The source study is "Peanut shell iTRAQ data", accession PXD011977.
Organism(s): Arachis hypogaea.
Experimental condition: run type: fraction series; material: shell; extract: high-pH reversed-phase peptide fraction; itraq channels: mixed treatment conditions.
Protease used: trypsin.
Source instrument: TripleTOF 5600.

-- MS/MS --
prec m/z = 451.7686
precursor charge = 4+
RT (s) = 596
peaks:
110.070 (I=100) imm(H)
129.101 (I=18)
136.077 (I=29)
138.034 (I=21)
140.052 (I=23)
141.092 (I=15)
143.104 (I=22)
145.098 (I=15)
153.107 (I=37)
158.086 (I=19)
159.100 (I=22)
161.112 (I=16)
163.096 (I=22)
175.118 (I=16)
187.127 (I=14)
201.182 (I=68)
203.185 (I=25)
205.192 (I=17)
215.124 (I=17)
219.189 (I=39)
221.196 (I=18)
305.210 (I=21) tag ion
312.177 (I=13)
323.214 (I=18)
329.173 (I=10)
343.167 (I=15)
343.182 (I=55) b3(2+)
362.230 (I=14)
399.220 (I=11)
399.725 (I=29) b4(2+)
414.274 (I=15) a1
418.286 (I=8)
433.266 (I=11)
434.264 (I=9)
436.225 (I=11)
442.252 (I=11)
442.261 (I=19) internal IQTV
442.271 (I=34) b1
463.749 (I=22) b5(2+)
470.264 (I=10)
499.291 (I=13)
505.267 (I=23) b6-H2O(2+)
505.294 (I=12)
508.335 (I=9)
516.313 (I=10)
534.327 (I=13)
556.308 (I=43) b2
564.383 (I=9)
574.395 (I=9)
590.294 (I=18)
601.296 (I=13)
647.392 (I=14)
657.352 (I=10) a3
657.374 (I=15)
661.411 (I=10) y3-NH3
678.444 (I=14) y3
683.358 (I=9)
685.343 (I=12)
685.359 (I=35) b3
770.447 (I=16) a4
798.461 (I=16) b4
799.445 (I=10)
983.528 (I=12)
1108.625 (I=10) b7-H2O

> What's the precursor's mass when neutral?
M = (m/z − 1.00728) × 4 = 1803.045 Da.

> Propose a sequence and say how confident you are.
#1 [+304.2054]-HNEIQTVNIK[+304.2054] [0.99]